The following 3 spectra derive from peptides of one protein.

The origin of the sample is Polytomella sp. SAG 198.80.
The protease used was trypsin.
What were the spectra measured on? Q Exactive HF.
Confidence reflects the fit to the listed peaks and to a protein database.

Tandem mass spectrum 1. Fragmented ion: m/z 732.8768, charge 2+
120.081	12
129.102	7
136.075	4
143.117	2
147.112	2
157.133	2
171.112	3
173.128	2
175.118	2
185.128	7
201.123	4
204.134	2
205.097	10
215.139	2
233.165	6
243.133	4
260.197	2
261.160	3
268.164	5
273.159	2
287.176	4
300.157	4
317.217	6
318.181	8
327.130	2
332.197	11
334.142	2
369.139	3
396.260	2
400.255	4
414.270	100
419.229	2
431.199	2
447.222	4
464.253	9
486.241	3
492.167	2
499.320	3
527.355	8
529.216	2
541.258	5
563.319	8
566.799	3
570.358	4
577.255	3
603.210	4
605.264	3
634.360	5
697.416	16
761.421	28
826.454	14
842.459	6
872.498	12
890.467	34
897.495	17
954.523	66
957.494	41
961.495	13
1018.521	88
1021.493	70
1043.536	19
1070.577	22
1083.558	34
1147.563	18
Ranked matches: {"FGLEGAESM(ox)IPGIK": 0.99}
Assigned peaks:
414.270,y4
1018.521,y10
954.523,y10-CH4SO
890.467,y8
1083.558,y11-CH4SO
761.421,y7
1147.563,y11
961.495,y9
120.081,immonium F
205.097,b2
318.181,b3
527.355,y5
129.102,y1-H2O
317.217,y3
268.164,IPG internal
447.222,b4
243.133,LE internal
300.157,GLE internal
171.112,GL internal
396.260,y4-H2O
147.112,y1
215.139,LE-CO internal
143.117,GL-CO internal
419.229,a4
260.197,y2

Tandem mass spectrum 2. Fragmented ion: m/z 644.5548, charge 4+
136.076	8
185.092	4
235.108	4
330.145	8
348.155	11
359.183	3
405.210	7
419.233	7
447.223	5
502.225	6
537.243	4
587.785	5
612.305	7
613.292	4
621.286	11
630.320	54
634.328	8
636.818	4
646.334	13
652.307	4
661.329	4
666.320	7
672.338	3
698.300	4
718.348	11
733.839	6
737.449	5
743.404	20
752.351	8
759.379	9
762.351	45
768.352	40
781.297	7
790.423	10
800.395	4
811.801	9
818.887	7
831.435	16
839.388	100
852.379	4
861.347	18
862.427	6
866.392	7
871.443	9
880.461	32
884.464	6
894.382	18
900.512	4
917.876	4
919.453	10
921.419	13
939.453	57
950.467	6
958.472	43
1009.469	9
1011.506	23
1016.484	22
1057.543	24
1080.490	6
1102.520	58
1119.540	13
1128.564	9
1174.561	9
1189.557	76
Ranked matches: {"LKETYC(cam)GSIGYEYMHIPDRDK": 0.99}
Assigned peaks:
630.320,y5
762.351,y12(2+)
880.461,y7
1011.506,y8
743.404,y6
921.419,b8-H2O
1174.561,y9
136.076,immonium Y
818.887,y13(2+)
612.305,y5-H2O
733.839,y11(2+)
587.785,y9(2+)
652.307,y10(2+)
852.379,b7
613.292,y5-NH3

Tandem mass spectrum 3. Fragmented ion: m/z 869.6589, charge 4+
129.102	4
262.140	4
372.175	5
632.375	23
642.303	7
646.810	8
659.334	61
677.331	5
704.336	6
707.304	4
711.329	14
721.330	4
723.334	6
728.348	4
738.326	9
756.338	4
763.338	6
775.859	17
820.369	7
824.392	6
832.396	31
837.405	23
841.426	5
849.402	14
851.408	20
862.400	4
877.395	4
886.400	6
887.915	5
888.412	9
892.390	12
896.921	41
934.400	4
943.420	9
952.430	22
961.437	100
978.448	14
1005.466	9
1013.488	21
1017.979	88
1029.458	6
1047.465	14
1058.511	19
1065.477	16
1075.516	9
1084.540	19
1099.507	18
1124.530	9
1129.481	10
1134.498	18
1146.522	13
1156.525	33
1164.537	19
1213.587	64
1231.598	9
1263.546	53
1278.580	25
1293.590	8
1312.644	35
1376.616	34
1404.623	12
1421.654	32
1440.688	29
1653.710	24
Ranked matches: {"LKDSFNDGTSVNYLEELEEAYRQDPNSVDK": 0.99}
Assigned peaks:
961.437,y16(2+)
1017.979,y17(2+)
659.334,y6
896.921,y15(2+)
1156.525,y19(2+)
1421.654,y12
832.396,y14(2+)
1278.580,b12
952.430,y16-H2O(2+)
1058.511,y9
1164.537,b11
1099.507,y18(2+)
775.859,y13(2+)
1065.477,b10
711.329,y12(2+)
1047.465,b10-H2O
978.448,b9
849.402,a8
1146.522,b11-H2O
1404.623,y12-NH3
888.412,y15-NH3(2+)
646.810,y11(2+)
820.369,b7
642.303,y6-NH3
887.915,y15-H2O(2+)
372.175,LEE internal
877.395,b8
721.330,b13(2+)
756.338,y7-H2O
129.102,y1-H2O
262.140,y2

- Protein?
  2-oxoglutarate dehydrogenase, mitochondrial (PPAR00522_LOCUS21743, A0A7S0YTI5, Polytomella parva).

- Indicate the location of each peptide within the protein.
  LKDSFNDGTSVNYLEELEEAYRQDPNSVDK (40-69), LKETYCGSIGYEYMHIPDRDK (193-213), FGLEGAESMIPGIK (261-274).

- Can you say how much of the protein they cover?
  Together they cover 65 out of 1027 residues (6%).